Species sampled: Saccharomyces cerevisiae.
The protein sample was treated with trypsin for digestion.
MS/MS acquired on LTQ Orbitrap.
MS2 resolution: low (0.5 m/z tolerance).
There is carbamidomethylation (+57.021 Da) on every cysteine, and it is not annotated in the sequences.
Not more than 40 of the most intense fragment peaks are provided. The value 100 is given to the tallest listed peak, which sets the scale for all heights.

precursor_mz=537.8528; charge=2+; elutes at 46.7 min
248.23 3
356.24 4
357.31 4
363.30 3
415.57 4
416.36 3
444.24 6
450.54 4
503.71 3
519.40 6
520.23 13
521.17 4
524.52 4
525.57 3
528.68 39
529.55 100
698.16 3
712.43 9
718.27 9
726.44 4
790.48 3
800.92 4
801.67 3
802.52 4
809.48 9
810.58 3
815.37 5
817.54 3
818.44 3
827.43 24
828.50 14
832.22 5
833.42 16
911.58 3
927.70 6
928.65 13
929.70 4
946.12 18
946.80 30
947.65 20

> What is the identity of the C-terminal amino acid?
The residue is lysine (K).

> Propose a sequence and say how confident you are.
K[Label:13C(6)]LDYVLALK[Label:13C(6)]
Confidence: 90%

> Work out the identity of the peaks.
363.30 -> b3, 528.68 -> p-H2O^2+, 712.43 -> y6, 809.48 -> b7, 827.43 -> y7, 828.50 -> y7 isotope